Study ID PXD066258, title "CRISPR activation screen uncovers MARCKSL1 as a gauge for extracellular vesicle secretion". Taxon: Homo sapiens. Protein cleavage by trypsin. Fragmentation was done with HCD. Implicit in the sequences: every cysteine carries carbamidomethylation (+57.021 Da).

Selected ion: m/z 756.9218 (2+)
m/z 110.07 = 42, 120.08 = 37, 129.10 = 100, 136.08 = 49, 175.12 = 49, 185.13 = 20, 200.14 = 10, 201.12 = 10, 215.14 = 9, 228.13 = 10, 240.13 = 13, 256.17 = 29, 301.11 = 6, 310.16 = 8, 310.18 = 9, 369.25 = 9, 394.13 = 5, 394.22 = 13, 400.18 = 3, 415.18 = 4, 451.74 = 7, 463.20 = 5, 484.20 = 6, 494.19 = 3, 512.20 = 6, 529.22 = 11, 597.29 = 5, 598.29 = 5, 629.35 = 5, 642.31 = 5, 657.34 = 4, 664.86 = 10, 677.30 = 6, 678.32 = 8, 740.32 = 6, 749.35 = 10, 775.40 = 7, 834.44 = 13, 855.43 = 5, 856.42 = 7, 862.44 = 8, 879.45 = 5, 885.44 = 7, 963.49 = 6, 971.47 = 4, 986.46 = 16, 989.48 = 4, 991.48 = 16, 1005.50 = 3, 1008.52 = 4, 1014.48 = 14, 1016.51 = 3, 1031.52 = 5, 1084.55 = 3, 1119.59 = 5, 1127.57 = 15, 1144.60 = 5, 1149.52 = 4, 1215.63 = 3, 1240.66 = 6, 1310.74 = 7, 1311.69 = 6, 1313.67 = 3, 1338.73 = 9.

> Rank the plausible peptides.
ALALLEDEERVVR - 0.99

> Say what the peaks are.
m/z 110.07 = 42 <n/a>, 120.08 = 37 <n/a>, 129.10 = 100 <n/a>, 136.08 = 49 <n/a>, 175.12 = 49 <y1>, 185.13 = 20 <b2>, 200.14 = 10 <n/a>, 201.12 = 10 <n/a>, 215.14 = 9 <n/a>, 228.13 = 10 <n/a>, 240.13 = 13 <n/a>, 256.17 = 29 <b3>, 301.11 = 6 <n/a>, 310.16 = 8 <n/a>, 310.18 = 9 <n/a>, 369.25 = 9 <b4>, 394.13 = 5 <n/a>, 394.22 = 13 <y6(2+)>, 400.18 = 3 <n/a>, 415.18 = 4 <n/a>, 451.74 = 7 <y7(2+)>, 463.20 = 5 <n/a>, 484.20 = 6 <n/a>, 494.19 = 3 <n/a>, 512.20 = 6 <n/a>, 529.22 = 11 <n/a>, 597.29 = 5 <n/a>, 598.29 = 5 <n/a>, 629.35 = 5 <y10(2+)>, 642.31 = 5 <n/a>, 657.34 = 4 <n/a>, 664.86 = 10 <y11(2+)>, 677.30 = 6 <n/a>, 678.32 = 8 <n/a>, 740.32 = 6 <n/a>, 749.35 = 10 <n/a>, 775.40 = 7 <n/a>, 834.44 = 13 <n/a>, 855.43 = 5 <n/a>, 856.42 = 7 <n/a>, 862.44 = 8 <n/a>, 879.45 = 5 <n/a>, 885.44 = 7 <y7-NH3>, 963.49 = 6 <n/a>, 971.47 = 4 <n/a>, 986.46 = 16 <n/a>, 989.48 = 4 <n/a>, 991.48 = 16 <n/a>, 1005.50 = 3 <n/a>, 1008.52 = 4 <n/a>, 1014.48 = 14 <y8-NH3>, 1016.51 = 3 <n/a>, 1031.52 = 5 <y8>, 1084.55 = 3 <n/a>, 1119.59 = 5 <n/a>, 1127.57 = 15 <y9-NH3>, 1144.60 = 5 <y9>, 1149.52 = 4 <n/a>, 1215.63 = 3 <n/a>, 1240.66 = 6 <y10-NH3>, 1310.74 = 7 <a12>, 1311.69 = 6 <y11-NH3>, 1313.67 = 3 <n/a>, 1338.73 = 9 <b12>.

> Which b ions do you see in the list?
b2, b3, b4 and b12.

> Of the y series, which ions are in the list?
y1, y6, y7, y8, y9, y10 and y11.